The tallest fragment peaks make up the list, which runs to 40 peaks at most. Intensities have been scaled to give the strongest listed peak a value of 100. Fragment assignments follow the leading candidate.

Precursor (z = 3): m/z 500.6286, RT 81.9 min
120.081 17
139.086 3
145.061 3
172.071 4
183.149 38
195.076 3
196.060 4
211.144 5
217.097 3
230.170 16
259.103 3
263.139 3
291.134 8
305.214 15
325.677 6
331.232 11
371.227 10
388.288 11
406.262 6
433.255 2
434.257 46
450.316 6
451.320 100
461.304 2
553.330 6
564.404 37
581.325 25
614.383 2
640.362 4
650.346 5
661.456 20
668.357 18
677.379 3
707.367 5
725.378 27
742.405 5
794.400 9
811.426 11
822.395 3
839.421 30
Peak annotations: F immonium 120.081; SG internal 145.061; GN internal 172.071; PI-CO internal 183.149; PI internal 211.144; SGN internal 259.103; cleaved tag 305.214; y3++ 331.232; a1 406.262; b1 434.257; y1 451.320; a2 553.330; y2 564.404; b2 581.325; a3 640.362; b3-H2O 650.346; y3 661.456; b3 668.357; b4-H2O 707.367; b4 725.378; a5 811.426; b5-NH3 822.395; b5 839.421
Best match: [+304.2071]-EFSGNPIK[+304.2071] 99%
Mods: a TMTpro tag on the N-terminus and a TMTpro tag on K8; Monoisotopic mass: 1498.8641 Da; Mass error: -0.1 ppm; Share of listed intensity explained: 82%; Species: Homo sapiens; Measured neutral mass: 1498.864 Da; Stretches of unproven order: none

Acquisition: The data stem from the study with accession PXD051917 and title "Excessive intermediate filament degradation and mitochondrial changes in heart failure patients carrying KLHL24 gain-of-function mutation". The sample comes from Homo sapiens. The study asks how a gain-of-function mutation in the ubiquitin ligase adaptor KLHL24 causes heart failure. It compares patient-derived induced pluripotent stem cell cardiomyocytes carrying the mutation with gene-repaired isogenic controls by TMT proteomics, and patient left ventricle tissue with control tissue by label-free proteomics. Peptides were produced with trypsin as the protease. Acquisition: HCD on Orbitrap Exploris 480.